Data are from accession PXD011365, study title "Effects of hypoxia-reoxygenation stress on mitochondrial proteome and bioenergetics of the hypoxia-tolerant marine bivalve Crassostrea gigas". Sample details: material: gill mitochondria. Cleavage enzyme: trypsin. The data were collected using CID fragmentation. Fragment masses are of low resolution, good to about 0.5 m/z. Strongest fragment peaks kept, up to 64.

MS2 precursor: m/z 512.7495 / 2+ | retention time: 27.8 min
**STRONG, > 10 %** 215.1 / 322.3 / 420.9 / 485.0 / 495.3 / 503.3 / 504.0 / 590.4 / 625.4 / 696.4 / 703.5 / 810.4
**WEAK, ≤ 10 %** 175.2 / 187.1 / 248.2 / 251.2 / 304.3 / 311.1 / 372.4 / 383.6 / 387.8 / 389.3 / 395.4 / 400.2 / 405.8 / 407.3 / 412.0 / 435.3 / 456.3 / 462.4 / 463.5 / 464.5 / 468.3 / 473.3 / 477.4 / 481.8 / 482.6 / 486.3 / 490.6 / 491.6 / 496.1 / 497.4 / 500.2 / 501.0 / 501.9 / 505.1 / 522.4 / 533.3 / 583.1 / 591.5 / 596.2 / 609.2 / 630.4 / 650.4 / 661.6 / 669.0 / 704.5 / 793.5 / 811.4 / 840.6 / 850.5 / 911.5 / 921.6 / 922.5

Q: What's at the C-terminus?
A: Lysine (K)

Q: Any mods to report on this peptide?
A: No.

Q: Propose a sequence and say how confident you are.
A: LTNADDFTK, near certain, 99%

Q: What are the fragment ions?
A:
m/z 187.1: a(2)
m/z 215.1: b(2)
m/z 248.2: y(2)
m/z 304.3: y(5)-H2O 2+
m/z 395.4: y(3)
m/z 400.2: b(4)
m/z 405.8: y(7) 2+
m/z 456.3: y(8) 2+
m/z 504.0: precursor-H2O 2+
m/z 625.4: y(5)
m/z 630.4: b(6)
m/z 696.4: y(6)
m/z 793.5: y(7)-NH3
m/z 810.4: y(7)
m/z 811.4: y(7) isotope
m/z 911.5: y(8)

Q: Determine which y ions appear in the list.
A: y2, y3, y5, y6, y7 and y8.